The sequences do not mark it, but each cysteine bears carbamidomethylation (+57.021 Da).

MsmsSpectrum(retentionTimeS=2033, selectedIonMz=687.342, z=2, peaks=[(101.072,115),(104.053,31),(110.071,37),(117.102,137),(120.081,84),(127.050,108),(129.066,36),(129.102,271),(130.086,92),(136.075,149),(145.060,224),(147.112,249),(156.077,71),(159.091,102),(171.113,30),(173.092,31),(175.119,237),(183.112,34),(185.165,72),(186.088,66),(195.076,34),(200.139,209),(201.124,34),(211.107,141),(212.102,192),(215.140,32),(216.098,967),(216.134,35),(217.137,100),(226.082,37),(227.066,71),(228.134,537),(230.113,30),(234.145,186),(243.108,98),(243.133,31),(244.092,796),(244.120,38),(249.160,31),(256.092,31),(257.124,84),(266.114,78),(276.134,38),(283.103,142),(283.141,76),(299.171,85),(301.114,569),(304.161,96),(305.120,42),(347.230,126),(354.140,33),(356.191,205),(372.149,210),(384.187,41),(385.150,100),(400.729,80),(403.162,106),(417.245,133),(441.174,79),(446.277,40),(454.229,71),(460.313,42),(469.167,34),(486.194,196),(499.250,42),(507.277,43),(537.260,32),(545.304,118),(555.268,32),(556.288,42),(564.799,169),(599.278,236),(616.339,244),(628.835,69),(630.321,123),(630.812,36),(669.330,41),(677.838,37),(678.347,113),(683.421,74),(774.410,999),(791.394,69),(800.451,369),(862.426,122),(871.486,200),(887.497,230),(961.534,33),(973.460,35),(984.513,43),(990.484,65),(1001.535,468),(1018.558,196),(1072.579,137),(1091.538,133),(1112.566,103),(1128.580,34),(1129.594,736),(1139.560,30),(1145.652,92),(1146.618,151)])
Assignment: NPATQASEEWLK
P(correct): 90%
Modified residues: none
Formula: C60H92N16O21
Backbone bonds with an ion: 8 of 11
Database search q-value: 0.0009
Source protein: Uncharacterized protein (PSYICH_LOCUS9736, A0A9P0D4V7)
Protein's organism: Psylliodes chrysocephalus
Order not shown by the fragments: S7-E9, W10-L11
Fragment matches: Q immonium at 101.07; y1-H2O at 129.10; y1-NH3 at 130.09; y1 at 147.11; W immonium at 159.09; b2-NH3 at 195.08; b2 at 212.10; b3-NH3 at 266.11; b3 at 283.14; a4 at 356.19; b4 at 384.19; y3 at 446.28; y9-H2O^2 at 537.26; y11^2 at 630.32; y6 at 791.39; y7 at 862.43; y8-NH3 at 973.46; y8 at 990.48; y9 at 1091.54

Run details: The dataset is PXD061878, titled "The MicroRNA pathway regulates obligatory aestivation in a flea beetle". Material from Psylliodes chrysocephalus was analysed. Recorded for this sample: material: whole body, adult females (pool of 4). Protein cleavage by trypsin. MS2 spectra: HCD, acquired on Q Exactive.